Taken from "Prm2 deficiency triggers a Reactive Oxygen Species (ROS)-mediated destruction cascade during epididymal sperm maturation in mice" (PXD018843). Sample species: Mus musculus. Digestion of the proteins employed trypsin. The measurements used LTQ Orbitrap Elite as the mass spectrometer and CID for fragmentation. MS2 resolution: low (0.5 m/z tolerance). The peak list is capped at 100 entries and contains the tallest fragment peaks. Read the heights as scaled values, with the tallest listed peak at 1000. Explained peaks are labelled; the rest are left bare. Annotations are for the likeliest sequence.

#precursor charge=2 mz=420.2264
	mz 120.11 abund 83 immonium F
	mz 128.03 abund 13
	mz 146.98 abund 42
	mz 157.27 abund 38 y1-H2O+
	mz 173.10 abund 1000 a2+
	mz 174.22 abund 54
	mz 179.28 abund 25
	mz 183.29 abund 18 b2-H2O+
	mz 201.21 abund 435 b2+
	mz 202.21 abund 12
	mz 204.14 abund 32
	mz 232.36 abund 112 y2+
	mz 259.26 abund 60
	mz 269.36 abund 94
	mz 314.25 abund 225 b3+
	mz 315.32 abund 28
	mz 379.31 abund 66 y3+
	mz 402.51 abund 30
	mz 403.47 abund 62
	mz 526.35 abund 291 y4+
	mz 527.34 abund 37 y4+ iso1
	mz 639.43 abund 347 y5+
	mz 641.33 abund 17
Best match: SLLFM(+15.99)GR
Certainty: 98%
Chemical formula: C37H62N10O10S; Bond coverage: 4 of 6; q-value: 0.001; Source protein: Serine (or cysteine) peptidase inhibitor, clade A (alpha-1 antiproteinase, antitrypsin), member 16 (Serpina16, D3Z660); Neutral mass: 838.438 Da